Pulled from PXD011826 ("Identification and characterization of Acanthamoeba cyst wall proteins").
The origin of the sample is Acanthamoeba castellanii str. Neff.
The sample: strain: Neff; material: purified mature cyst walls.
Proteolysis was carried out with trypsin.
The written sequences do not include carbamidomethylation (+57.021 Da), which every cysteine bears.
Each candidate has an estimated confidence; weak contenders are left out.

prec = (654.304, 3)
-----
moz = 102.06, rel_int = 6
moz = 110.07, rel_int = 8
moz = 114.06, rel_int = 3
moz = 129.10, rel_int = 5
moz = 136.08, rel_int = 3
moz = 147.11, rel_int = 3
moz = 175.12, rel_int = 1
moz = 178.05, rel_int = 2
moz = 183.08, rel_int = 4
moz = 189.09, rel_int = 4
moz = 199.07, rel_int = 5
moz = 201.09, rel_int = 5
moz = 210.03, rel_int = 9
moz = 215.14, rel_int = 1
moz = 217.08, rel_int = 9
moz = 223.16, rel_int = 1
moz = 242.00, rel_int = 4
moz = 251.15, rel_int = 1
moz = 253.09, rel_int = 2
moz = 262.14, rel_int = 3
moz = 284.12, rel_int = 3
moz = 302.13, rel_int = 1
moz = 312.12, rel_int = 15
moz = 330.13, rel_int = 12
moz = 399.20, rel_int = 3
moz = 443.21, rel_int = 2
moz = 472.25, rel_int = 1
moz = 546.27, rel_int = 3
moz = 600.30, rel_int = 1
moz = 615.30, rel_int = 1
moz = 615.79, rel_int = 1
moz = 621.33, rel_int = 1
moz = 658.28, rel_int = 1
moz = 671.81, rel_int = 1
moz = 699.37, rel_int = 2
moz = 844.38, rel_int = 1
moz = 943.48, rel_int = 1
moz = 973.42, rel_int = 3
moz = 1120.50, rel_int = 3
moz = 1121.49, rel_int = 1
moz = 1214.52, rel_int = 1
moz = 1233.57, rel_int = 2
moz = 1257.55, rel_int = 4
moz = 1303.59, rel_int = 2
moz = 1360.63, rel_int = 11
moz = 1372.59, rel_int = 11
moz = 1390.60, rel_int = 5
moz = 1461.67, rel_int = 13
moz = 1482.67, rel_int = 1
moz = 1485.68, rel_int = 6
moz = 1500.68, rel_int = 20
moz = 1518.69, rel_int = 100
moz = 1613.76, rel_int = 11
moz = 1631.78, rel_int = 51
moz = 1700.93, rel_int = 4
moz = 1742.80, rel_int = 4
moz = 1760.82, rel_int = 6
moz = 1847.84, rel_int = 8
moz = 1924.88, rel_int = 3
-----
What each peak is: y1 = 147.11, y2 = 262.14, y3 = 399.20, y4 = 546.27, y10 = 1303.59, y11 = 1360.63, y12 = 1461.67, y13 = 1518.69, y14 = 1631.78, y15 = 1760.82, y16 = 1847.84, b1 = 114.06, b2 = 201.09, b3 = 330.13, b4 = 443.21, y1-H2O = 129.10, y5-NH3 = 658.28, y11-H2O^2+ = 671.81, y13-H2O = 1500.68, y14-H2O = 1613.76, y15-H2O = 1742.80, b2-H2O = 183.08, b3-H2O = 312.12, a3 = 302.13, int(SE-CO) = 189.09, int(SE-H2O) = 199.07, int(SE) = 217.08, int(HD) = 253.09, Imm-E = 102.06, Imm-H = 110.07
Candidate: [+42.0106]-ASEIGTGSQRQEEFHDK (prob. 99%)
Mods: acetylation on the N-terminus
Bond coverage: 11 of 16
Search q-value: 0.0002
From protein: Cupin 2 domain containing protein (ACA1_069000, L8HFU0)